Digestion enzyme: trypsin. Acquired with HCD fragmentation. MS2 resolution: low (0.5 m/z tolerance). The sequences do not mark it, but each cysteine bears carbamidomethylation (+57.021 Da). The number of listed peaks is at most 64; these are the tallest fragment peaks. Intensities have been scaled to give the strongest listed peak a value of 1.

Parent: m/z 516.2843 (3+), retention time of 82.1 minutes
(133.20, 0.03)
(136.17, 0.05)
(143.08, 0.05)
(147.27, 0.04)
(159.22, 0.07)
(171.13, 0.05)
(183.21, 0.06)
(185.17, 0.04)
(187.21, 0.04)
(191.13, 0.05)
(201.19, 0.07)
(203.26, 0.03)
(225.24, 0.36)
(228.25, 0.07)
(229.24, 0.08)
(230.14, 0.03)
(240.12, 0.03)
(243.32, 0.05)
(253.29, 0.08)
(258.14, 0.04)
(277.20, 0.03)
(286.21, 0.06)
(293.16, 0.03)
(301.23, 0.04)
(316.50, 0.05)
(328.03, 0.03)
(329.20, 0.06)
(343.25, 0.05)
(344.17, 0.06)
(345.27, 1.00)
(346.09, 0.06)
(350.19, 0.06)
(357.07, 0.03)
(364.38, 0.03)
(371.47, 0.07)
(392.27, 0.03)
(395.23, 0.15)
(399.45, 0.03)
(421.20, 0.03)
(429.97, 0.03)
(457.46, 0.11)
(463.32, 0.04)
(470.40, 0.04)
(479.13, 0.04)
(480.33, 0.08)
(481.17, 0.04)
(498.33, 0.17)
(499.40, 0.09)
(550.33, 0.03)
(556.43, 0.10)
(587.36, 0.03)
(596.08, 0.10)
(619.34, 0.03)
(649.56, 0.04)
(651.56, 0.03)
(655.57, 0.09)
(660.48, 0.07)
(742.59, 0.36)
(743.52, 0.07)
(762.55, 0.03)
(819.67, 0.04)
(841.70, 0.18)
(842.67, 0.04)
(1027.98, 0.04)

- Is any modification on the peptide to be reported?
  The answer is no.

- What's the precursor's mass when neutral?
  M = (m/z − 1.00728) × 3 = 1545.831 Da.

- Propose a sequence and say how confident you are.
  {"GAVEYWVSVVKPGR": "near certain"}

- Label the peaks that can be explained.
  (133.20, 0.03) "unassigned"
(136.17, 0.05) "immonium Y"
(143.08, 0.05) "unassigned"
(147.27, 0.04) "unassigned"
(159.22, 0.07) "immonium W"
(171.13, 0.05) "unassigned"
(183.21, 0.06) "unassigned"
(185.17, 0.04) "unassigned"
(187.21, 0.04) "unassigned"
(191.13, 0.05) "unassigned"
(201.19, 0.07) "unassigned"
(203.26, 0.03) "unassigned"
(225.24, 0.36) "unassigned"
(228.25, 0.07) "b3"
(229.24, 0.08) "unassigned"
(230.14, 0.03) "unassigned"
(240.12, 0.03) "unassigned"
(243.32, 0.05) "unassigned"
(253.29, 0.08) "unassigned"
(258.14, 0.04) "unassigned"
(277.20, 0.03) "unassigned"
(286.21, 0.06) "unassigned"
(293.16, 0.03) "unassigned"
(301.23, 0.04) "unassigned"
(316.50, 0.05) "unassigned"
(328.03, 0.03) "unassigned"
(329.20, 0.06) "unassigned"
(343.25, 0.05) "unassigned"
(344.17, 0.06) "unassigned"
(345.27, 1.00) "unassigned"
(346.09, 0.06) "unassigned"
(350.19, 0.06) "unassigned"
(357.07, 0.03) "unassigned"
(364.38, 0.03) "unassigned"
(371.47, 0.07) "unassigned"
(392.27, 0.03) "unassigned"
(395.23, 0.15) "unassigned"
(399.45, 0.03) "unassigned"
(421.20, 0.03) "unassigned"
(429.97, 0.03) "unassigned"
(457.46, 0.11) "y4"
(463.32, 0.04) "unassigned"
(470.40, 0.04) "unassigned"
(479.13, 0.04) "unassigned"
(480.33, 0.08) "unassigned"
(481.17, 0.04) "unassigned"
(498.33, 0.17) "unassigned"
(499.40, 0.09) "unassigned"
(550.33, 0.03) "unassigned"
(556.43, 0.10) "y5"
(587.36, 0.03) "unassigned"
(596.08, 0.10) "y10++"
(619.34, 0.03) "unassigned"
(649.56, 0.04) "unassigned"
(651.56, 0.03) "unassigned"
(655.57, 0.09) "y6"
(660.48, 0.07) "y11++"
(742.59, 0.36) "y7"
(743.52, 0.07) "y7 13C"
(762.55, 0.03) "unassigned"
(819.67, 0.04) "unassigned"
(841.70, 0.18) "y8"
(842.67, 0.04) "y8 13C"
(1027.98, 0.04) "unassigned"

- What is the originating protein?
  Large ribosomal subunit protein uL16 (rplP, Q9RXJ5), residues 88 to 101.

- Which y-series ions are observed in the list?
  y4, y5, y6, y7, y8, y10 and y11.